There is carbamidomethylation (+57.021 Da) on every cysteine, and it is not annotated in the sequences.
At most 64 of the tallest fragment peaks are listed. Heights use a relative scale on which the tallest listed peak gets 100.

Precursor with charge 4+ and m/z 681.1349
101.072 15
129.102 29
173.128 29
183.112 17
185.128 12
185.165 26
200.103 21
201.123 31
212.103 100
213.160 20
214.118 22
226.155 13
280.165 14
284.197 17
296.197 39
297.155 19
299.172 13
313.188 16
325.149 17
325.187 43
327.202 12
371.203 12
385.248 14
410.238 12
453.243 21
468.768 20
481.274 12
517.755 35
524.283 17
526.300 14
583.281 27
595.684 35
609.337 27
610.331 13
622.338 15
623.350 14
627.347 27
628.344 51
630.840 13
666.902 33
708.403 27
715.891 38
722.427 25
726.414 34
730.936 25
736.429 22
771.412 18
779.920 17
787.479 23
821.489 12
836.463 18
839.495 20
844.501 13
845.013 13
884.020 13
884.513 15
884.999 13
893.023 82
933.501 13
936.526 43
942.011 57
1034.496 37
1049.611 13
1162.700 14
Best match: VTIAQGGVLPNIQAVLLPKKT[Phospho]ESHK (prob. 80%); alternatively VTIAQGGVLPNIQAVLLPKKTES[Phospho]HK (prob. 15%)
Too few site-determining ions to place the modification firmly.
Precursor neutral mass: 2720.510 Da
Annotated peaks (top candidate): immonium Q = 101.072; y_1-H2O = 129.102; a_2 = 173.128; b_2-H2O = 183.112; internal IA = 185.128; internal VL-CO = 185.165; internal AQ = 200.103; b_2 = 201.123; internal PN = 212.103; internal VL = 213.160; internal GGV = 214.118; internal PK = 226.155; internal AVL = 284.197; b_3-H2O = 296.197; internal QAV = 299.172; internal IAQ = 313.188; internal LPN = 325.187; internal GGVL = 327.202; y_3 = 371.203; b_4 = 385.248; internal PNIQ = 453.243; y_8-H3PO4^2+ = 468.768; y_8^2+ = 517.755; internal PNIQA = 524.283; y_5-H3PO4 = 583.281; b_7-H2O = 609.337; internal PNIQAV = 623.350; b_7 = 627.347; y_16^3+ = 628.344; y_10^2+ = 630.840; y_12-H3PO4^2+ = 666.902; b_8-H2O = 708.403; y_12^2+ = 715.891; b_8 = 726.414; y_13-H3PO4^2+ = 730.936; y_13-NH3^2+ = 771.412; y_13^2+ = 779.920; y_14-H3PO4^2+ = 787.479; b_9-H2O = 821.489; y_14^2+ = 836.463; b_9 = 839.495; y_15-H3PO4^2+ = 844.501; y_16-H3PO4^2+ = 893.023; y_16-NH3^2+ = 933.501; y_8-H3PO4 = 936.526; y_16^2+ = 942.011; y_8 = 1034.496; y_9-H3PO4 = 1049.611; y_10-H3PO4 = 1162.700

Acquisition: This sample is of Homo sapiens origin. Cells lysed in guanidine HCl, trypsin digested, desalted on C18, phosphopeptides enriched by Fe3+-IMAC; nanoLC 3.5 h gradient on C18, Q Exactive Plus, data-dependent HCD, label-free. Sample details: health: multiple myeloma; strain: MM.1S; extract: phosphopeptide enrichment (Fe3+-IMAC). The peptides come from proteins digested with trypsin. Mass spectrometer Q Exactive Plus, fragmentation HCD.